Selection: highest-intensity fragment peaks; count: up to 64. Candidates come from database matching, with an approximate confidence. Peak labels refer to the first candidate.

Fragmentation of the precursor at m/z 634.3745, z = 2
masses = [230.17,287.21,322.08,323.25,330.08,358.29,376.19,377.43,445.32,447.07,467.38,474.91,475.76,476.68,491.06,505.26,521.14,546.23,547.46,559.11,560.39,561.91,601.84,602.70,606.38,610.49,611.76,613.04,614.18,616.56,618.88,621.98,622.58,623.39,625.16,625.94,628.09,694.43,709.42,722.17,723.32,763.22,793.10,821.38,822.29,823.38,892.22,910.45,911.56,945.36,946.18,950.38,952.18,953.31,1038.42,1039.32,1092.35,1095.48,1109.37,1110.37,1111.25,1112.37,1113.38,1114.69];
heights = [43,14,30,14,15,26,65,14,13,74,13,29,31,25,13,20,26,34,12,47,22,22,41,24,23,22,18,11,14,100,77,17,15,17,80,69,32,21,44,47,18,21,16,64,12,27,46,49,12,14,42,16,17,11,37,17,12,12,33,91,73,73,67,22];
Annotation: 376.19: y1 +K(tmt), 447.07: y2 +A, 546.23: y3 +V, 709.42: y4 +Y, 823.38: y5 +N, 910.45: y6 +S, 491.06: y7^2 +A, 287.21: b1 +(tmt)-G, 445.32: b3 +AS, 559.11: b4 +N, 722.17: b5 +Y, 821.38: b6 +V, 892.22: b7 +A, 330.08: a2, 625.16: precursor-H2O^2, 723.32: b5 isotope, 822.29: b6 isotope, 911.56: y6 isotope
Suggested sequence: (tmt)-GASNYVAK(tmt), probability 0.99
Formula: C51[13C]8H96N12[15N]2O16
Precursor mass error: +0.5 ppm
Matched intensity: 33%
Backbone bonds with an ion: 7 of 7
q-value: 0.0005
Observed mass: 1266.734 Da
Residues whose order the peaks leave open: none

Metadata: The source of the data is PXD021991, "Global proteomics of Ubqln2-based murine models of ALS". Organisms in this study: Homo sapiens and Mus musculus. Experimental condition: material: hippocampus; tmt channels: Ubqln2 knockout and wild type littermates mixed; method: TMT10-plex SPS-MS3, Orbitrap Fusion; fraction: 8. Protease used: trypsin. The data were collected using CID fragmentation. Fragments were measured at unit resolution, so match them within 0.5 m/z.